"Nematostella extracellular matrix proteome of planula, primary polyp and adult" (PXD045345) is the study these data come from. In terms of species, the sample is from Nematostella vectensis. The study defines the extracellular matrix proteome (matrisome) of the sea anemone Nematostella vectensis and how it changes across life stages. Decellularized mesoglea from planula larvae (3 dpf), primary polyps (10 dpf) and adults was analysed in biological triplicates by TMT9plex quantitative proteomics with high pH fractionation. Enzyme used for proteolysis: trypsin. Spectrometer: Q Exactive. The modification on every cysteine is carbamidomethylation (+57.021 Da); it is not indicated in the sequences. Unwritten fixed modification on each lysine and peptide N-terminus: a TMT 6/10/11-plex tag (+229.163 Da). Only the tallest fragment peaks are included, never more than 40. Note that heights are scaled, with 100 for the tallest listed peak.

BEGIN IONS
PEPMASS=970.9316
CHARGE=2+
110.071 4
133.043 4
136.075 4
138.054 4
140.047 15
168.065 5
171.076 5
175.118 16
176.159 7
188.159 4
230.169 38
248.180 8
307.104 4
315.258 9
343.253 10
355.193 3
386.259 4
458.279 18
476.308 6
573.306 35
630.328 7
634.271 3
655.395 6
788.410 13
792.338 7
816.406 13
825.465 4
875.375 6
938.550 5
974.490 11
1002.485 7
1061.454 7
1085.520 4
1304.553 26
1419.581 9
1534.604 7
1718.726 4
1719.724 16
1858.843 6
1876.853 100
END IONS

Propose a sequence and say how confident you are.
#1 IDDGWWM[Oxidation]GTCNGQR - very strong, 99%

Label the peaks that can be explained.
* 175.118 = y1
* 634.271 = y5
* 792.338 = y7
* 343.253 = b1
* 458.279 = b2
* 573.306 = b3
* 630.328 = b4
* 816.406 = b5
* 1002.485 = b6
* 875.375 = y8-CH4SO
* 1061.454 = y9-CH4SO
* 1304.553 = y11-CH4SO
* 1419.581 = y12-CH4SO
* 1534.604 = y13-CH4SO
* 1085.520 = b7-CH4SO
* 315.258 = a1
* 788.410 = a5
* 974.490 = a6
* 133.043 = imm C(cam)
* 230.169 = tag ion

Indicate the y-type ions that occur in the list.
y1, y5 and y7.

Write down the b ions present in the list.
b1, b2, b3, b4, b5 and b6.

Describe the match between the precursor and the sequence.
Calc. m/z 970.9327, error -1.1 ppm.

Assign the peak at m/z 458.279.
At m/z 458.279 the ion is b2, which denotes the first 2 residues (ID), charge 1+.